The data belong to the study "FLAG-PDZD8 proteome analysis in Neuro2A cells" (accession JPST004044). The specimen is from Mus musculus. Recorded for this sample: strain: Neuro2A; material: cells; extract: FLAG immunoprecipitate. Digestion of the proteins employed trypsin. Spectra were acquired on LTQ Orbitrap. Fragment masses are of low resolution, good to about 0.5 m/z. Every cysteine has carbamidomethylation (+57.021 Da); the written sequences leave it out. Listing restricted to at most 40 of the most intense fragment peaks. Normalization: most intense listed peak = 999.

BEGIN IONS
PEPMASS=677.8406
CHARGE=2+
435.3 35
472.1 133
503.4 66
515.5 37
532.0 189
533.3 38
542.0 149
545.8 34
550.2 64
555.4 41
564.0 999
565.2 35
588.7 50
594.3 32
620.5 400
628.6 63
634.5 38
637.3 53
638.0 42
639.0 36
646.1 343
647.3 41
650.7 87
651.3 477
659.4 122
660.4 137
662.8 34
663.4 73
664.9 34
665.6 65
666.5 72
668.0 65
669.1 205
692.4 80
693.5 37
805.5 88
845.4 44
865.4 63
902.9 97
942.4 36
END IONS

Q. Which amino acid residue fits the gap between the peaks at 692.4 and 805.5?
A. Observed 113.1, residue mass 113.1, matched to leucine or isoleucine (L/I).

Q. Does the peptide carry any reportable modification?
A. Yes - oxidation on M9.

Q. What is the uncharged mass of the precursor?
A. 1353.667 Da, i.e. (m/z − 1.00728) × 2.

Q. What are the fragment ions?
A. 435.3 = y3, 692.4 = y5, 805.5 = y6, 942.4 = y7, 472.1 = y7²⁺, 564.0 = y9²⁺, 620.5 = y10²⁺, 550.2 = b5, 663.4 = b6, 669.1 = parent-H2O²⁺, 693.5 = y5+i

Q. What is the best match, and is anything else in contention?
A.
- DLPSHIQEM[+15.9949]LR (prob. 99%)

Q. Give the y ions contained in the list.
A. y3, y5, y6, y7, y9 and y10.